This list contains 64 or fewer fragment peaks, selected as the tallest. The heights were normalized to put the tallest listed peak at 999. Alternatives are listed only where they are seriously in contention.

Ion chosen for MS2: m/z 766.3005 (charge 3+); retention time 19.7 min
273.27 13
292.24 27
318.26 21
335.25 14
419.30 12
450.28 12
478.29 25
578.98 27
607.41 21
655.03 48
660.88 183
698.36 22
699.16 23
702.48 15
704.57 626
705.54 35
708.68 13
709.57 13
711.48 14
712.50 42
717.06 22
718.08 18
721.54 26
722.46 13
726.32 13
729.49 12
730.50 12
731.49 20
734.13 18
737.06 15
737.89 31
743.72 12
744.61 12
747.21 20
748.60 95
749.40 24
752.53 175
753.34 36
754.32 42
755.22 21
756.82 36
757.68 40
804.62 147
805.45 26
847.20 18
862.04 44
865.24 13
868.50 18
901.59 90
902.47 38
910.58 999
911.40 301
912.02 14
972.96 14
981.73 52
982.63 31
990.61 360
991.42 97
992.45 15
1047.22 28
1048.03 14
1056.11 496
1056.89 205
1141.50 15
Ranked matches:
#1 SVMC(+57.02)PDGQHEC(+57.02)KDGQTC(+57.02)C(+57.02)K (0.99)
Chemical formula: C87H141N29O34S5; Theoretical neutral mass: 2295.8799 Da; Precursor mass error: -0.1 ppm; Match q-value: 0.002; Precursor neutral mass: 2295.880 Da; Termini: one end was not made by the enzyme; Residues the ladder does not order: S1-V2, Q8-E10, C11-K19
Interpreted peaks:
  578.98 y9++
  804.62 y13++
  862.04 y14++
  910.58 y15++
  607.41 y15+++
  990.61 y16++
  660.88 y16+++
  1056.11 y17++
  704.57 y17+++
  318.26 b3
  478.29 b4
  747.21 b7
  901.59 y15-H2O++

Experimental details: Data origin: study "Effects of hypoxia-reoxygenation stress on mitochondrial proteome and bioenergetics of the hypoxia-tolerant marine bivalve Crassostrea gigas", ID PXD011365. The sample derives from Magallana gigas. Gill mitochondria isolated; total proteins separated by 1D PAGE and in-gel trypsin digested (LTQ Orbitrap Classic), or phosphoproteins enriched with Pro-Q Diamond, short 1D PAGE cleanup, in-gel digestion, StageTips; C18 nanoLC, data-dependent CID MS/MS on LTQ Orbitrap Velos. Proteolysis: trypsin. For these spectra the fragmentation method was CID. Fragment m/z values are accurate only to about 0.5.